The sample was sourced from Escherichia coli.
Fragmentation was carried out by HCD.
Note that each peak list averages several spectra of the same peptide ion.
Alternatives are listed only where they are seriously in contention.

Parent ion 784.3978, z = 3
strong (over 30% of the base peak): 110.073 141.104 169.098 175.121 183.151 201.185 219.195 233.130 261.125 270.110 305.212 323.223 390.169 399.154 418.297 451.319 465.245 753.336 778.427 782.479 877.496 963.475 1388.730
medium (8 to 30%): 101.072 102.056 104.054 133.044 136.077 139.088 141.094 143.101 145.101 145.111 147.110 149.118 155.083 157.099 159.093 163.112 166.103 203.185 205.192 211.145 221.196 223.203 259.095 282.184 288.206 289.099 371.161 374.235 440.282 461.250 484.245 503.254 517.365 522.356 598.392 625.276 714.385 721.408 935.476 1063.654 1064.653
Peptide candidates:
1. [+304.2054]-C[+57.0215]C[+57.0215]QPIPGDEIVGFITQGR 0.99
Matched intensity: 30%
Bond coverage: 9 of 17
Taxon: Escherichia coli
Explained peaks: 101.072 immonium Q | 102.056 immonium E | 133.044 immonium C(cam) | 175.121 y1 | 270.110 internal PGD | 305.212 whole tag | 399.154 internal PGDE | 461.250 y4 | 465.245 b1 | 625.276 b2 | 721.408 y6 | 753.336 b3 | 778.427 y7 | 877.496 y8 | 935.476 y17-NH3^2 | 963.475 b5 | 1388.730 y13